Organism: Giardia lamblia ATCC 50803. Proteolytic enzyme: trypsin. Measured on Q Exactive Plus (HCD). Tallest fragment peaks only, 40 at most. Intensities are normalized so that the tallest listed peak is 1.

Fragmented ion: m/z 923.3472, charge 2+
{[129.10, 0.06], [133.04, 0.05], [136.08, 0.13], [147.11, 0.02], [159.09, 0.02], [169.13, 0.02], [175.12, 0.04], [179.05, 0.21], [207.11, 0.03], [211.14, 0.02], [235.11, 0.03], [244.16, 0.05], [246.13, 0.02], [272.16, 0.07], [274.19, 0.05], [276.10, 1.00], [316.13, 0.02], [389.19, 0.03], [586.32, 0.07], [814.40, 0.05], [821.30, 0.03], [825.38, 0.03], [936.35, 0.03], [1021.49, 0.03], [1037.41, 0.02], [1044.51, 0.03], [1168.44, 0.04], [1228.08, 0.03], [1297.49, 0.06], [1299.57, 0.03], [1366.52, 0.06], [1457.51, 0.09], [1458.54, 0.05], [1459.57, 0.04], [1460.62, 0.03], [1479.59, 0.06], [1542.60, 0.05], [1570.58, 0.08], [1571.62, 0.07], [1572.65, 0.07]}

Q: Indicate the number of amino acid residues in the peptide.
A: It has 15 residues.

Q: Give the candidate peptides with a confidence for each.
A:
* DGYYANHDTMEC[Carbamidomethyl]LPC[Carbamidomethyl]: near certain, 99%

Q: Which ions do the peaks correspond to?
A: 133.04 (imm(C(cam))), 136.08 (imm(Y)), 179.05 (y1), 207.11 (int YA-CO), 211.14 (int LP), 235.11 (int YA), 276.10 (y2), 389.19 (y3), 936.35 (b8), 1168.44 (b10), 1297.49 (b11), 1457.51 (b12), 1542.60 (a13), 1570.58 (b13)

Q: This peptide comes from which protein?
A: High cysteine membrane protein Group 1 (GL50803_00101805, A0A644EY77, Giardia intestinalis), residues 606 to 620; the same sequence is also encoded elsewhere (other genes: 1).

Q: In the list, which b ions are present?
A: b8, b10, b11, b12 and b13.

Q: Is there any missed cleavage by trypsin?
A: It has none.